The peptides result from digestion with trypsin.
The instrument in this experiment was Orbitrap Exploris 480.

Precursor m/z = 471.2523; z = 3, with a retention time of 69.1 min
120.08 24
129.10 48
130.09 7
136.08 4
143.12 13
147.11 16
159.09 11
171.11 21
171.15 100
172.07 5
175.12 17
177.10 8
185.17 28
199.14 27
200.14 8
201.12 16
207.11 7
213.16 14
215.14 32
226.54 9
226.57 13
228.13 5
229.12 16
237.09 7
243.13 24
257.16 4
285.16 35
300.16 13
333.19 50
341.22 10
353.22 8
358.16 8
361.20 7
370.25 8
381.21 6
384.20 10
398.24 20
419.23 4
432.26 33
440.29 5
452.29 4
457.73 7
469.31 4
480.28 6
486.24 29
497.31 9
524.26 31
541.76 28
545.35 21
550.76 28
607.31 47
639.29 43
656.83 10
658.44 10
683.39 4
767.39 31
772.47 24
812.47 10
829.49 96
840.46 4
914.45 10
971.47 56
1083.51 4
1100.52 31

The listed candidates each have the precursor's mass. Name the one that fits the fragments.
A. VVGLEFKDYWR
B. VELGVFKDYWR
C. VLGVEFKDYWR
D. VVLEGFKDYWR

Best fit: D
The counts of b and y ions that match are 11 for A, 10 for B, 10 for C and 15 for D.

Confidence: 99%
Annotation: 175.12 y1+, 361.20 y2+, 524.26 y3+, 639.29 y4+, 767.39 y5+, 384.20 y5++, 914.45 y6+, 457.73 y6++, 971.47 y7+, 486.24 y7++, 1100.52 y8+, 550.76 y8++, 607.31 y9++, 656.83 y10++, 199.14 b2+, 541.76 y8-H2O++, 480.28 b5-H2O+, 171.15 a2+, 185.17 int(VL-CO), 213.16 int(VL), 215.14 int(LE-CO), 243.13 int(LE), 300.16 int(LEG), 120.08 imm. F, 136.08 imm. Y, 159.09 imm. W
Probably mixed in: IGNLIVWK/2 at m/z 471.79, with 147.11 y1+, 171.11 b2+, 285.16 b3+, 333.19 y2+, 398.24 b4+, 432.26 y3+, 545.35 y4+, 772.47 y6+, 829.49 y7+